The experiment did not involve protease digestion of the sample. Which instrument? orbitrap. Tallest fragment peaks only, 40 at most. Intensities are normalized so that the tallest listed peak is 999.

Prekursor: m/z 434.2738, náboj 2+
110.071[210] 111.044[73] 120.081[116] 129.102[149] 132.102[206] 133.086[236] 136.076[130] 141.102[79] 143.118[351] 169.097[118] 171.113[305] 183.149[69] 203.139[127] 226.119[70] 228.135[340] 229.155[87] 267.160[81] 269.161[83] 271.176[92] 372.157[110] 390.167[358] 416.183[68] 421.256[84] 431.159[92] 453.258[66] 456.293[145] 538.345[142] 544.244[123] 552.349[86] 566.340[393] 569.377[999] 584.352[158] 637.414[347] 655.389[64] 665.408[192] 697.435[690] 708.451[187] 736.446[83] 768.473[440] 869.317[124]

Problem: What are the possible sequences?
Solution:
1) VAGAPALRL: 0.99

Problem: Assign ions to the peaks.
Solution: 132.102: y1, 569.377: y5, 697.435: y7, 768.473: y8, 171.113: b2, 228.135: b3, 736.446: b8, 271.176: y2-NH3, 552.349: y5-NH3, 143.118: a2, 708.451: a8, 141.102: AP-CO internal, 169.097: AP internal, 226.119: GAP internal